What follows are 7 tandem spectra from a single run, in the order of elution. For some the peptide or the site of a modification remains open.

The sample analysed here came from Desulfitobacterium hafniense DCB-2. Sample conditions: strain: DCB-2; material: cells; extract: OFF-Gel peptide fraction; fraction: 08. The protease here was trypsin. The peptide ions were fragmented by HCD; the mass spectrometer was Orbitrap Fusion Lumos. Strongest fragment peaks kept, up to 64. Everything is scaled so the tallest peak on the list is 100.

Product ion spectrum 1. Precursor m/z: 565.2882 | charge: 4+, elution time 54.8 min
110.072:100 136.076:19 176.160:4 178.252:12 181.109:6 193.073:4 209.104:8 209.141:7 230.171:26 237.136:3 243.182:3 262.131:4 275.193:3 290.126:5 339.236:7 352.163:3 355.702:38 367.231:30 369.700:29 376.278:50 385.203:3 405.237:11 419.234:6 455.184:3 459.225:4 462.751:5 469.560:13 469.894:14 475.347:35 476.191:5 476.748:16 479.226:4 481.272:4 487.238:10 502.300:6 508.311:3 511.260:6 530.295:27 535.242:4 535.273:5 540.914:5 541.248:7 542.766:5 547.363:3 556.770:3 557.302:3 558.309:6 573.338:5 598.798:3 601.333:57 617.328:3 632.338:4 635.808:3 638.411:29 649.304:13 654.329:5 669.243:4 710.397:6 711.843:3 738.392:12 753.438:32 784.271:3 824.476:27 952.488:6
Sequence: (tmt)-HYAHVDC(cam)QGHADYVK(tmt)
Posterior probability: 75%
Annotated peaks:
376.278  y1
475.347  y2
638.411  y3
753.438  y4
824.476  y5
481.272  y6++
367.231  b1
530.295  b2
601.333  b3
738.392  b4
369.700  b4++
419.234  b5++
952.488  b6
476.748  b6++
649.304  b9++
540.914  b12+++
339.236  a1
502.300  a2
573.338  a3
710.397  a4
181.109  int. AH-CO
209.104  int. AH
209.141  int. HV-CO
237.136  int. HV
352.163  int. HVD
110.072  imm H
136.076  imm Y
230.171  cleaved tag
541.248  b12+++ 13C

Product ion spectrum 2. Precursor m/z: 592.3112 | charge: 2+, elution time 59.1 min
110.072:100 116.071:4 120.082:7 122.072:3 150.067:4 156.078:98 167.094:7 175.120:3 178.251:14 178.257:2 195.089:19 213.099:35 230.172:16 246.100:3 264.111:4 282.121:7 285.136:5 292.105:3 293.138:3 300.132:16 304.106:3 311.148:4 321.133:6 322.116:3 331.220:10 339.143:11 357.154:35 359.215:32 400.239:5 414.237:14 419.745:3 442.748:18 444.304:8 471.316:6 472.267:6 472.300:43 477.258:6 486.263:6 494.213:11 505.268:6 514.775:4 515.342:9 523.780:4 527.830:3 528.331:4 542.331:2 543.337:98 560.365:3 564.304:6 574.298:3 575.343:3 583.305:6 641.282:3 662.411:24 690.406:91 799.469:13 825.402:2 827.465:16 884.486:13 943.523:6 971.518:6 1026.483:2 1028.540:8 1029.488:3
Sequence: (tmt)-ELAFHGSGH
Posterior probability: 99%
Annotated peaks:
156.078  y1
213.099  y2
300.132  y3
357.154  y4
494.213  y5
641.282  y6
825.402  y8
359.215  b1
472.300  b2
543.337  b3
690.406  b4
827.465  b5
414.237  b5++
884.486  b6
442.748  b6++
971.518  b7
486.263  b7++
1028.540  b8
514.775  b8++
195.089  y2-H2O
282.121  y3-H2O
339.143  y4-H2O
477.258  b7-H2O++
331.220  a1
444.304  a2
515.342  a3
662.411  a4
799.469  a5
943.523  a7
583.305  prec-H2O++
285.136  int. FH
110.072  imm H
120.082  imm F
230.172  cleaved tag

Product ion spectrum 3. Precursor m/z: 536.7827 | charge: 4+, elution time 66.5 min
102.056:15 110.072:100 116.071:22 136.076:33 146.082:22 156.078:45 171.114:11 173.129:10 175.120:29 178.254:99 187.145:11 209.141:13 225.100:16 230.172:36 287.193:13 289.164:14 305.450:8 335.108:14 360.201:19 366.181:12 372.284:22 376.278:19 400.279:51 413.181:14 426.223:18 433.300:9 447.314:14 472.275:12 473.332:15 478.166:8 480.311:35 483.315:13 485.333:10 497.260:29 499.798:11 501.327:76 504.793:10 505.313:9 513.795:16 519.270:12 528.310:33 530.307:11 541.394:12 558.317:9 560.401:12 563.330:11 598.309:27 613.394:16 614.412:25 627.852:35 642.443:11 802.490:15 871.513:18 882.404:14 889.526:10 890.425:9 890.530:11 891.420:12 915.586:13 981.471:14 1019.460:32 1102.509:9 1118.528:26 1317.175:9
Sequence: (tmt)-GITISTSHVEYETANRH
Posterior probability: 99%
Annotated peaks:
156.078  y1
426.223  y3
497.260  y4
598.309  y5
890.425  y7
1019.460  y8
1118.528  y9
287.193  b1
400.279  b2
501.327  b3
614.412  b4
802.490  b6
889.526  b7
513.795  b8++
563.330  b9++
627.852  b10++
483.315  b3-H2O
871.513  b7-H2O
504.793  b8-H2O++
372.284  a2
473.332  a3
225.100  int. SH
366.181  int. HVE
413.181  int. STSH
102.056  imm E
110.072  imm H
136.076  imm Y
230.172  cleaved tag

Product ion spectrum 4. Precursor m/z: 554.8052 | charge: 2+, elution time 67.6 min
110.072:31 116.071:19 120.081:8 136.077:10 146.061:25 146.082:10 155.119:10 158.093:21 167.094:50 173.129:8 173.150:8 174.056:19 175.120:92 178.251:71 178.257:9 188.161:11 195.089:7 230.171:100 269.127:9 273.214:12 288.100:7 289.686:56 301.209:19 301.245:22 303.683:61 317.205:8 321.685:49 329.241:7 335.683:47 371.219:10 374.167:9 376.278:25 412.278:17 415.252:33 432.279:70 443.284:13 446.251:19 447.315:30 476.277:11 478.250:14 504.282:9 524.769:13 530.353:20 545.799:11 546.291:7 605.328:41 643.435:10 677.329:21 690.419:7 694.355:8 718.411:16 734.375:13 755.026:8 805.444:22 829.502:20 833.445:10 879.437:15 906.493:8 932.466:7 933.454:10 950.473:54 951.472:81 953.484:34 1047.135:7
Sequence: (tmt)-ANW(kyn)LSER
Posterior probability: 90%
Annotated peaks:
175.120  y1
504.282  y4
694.355  y5
301.209  b1
415.252  b2
605.328  b3
718.411  b4
805.444  b5
158.093  y1-NH3
374.167  y3-NH3
677.329  y5-NH3
273.214  a1
690.419  a4
545.799  prec-H2O++
546.291  prec-NH3++
230.171  cleaved tag

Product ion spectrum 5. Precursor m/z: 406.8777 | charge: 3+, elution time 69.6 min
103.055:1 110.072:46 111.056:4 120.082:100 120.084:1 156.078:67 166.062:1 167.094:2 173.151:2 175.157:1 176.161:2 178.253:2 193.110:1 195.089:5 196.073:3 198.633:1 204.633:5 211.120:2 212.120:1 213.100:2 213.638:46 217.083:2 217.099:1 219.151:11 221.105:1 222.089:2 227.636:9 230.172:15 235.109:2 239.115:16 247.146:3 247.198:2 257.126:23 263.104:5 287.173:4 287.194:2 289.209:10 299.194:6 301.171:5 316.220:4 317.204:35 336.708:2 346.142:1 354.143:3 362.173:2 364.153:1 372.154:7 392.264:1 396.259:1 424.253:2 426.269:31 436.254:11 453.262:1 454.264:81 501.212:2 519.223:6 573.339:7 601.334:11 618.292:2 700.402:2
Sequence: (tmt)-SHFVFDTH
Posterior probability: 99%
Annotated peaks:
156.078  y1
257.126  y2
372.154  y3
519.223  y4
618.292  y5
317.204  b1
454.264  b2
227.636  b2++
601.334  b3
301.171  b3++
700.402  b4
239.115  y2-H2O
354.143  y3-H2O
501.212  y4-H2O
436.254  b2-H2O
289.209  a1
426.269  a2
573.339  a3
217.083  int. DT
219.151  int. FV-CO
235.109  int. FD-CO
247.146  int. FV
263.104  int. FD
346.142  int. FDT-H2O
362.173  int. VFD
364.153  int. FDT
110.072  imm H
120.082  imm F
230.172  cleaved tag

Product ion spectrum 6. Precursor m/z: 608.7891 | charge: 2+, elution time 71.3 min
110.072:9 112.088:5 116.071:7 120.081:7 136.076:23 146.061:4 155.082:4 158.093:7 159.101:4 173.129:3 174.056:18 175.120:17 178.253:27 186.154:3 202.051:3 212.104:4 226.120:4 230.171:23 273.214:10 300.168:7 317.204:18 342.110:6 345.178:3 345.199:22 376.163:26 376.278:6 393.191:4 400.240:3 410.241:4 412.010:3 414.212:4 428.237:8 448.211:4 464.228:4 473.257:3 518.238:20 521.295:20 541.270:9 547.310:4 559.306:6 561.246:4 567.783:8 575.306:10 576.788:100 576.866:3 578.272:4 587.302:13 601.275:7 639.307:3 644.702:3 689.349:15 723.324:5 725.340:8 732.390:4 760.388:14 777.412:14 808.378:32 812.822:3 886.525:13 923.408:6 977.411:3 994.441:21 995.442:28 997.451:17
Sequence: (tmt)-DM(ox)FNAW(diox)R
Posterior probability: 90%
Annotated peaks:
175.120  y1
393.191  y2
464.228  y3
578.272  y4
725.340  y5
345.199  b1
639.307  b3
158.093  y1-NH3
376.163  y2-NH3
561.246  y4-NH3
808.378  y6-CH4SO
428.237  b2-CH4SO
575.306  b3-CH4SO
689.349  b4-CH4SO
760.388  b5-CH4SO
317.204  a1
576.788  prec-CH4SO++
112.088  imm R-NH3
120.081  imm F
230.171  cleaved tag

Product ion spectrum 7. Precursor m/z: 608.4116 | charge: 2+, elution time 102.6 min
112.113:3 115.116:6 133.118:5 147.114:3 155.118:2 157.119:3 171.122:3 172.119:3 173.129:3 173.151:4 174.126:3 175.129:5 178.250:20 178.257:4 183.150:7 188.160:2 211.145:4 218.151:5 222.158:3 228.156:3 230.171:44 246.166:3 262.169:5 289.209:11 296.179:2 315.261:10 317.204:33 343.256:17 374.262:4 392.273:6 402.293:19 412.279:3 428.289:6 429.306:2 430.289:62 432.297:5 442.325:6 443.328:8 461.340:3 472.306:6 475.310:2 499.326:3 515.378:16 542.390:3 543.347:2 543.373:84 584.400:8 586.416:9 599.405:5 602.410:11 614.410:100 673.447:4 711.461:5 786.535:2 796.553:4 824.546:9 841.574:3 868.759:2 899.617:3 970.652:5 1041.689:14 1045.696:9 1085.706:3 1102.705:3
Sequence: (tmt)-SLLAP(ox)LK(tmt)
Posterior probability: 30%
Annotated peaks:
602.410  y3
673.447  y4
786.535  y5
899.617  y6
317.204  b1
430.289  b2
543.373  b3
614.410  b4
584.400  y3-H2O
412.279  b2-H2O
289.209  a1
402.293  a2
515.378  a3
586.416  a4
599.405  prec-H2O++
230.171  cleaved tag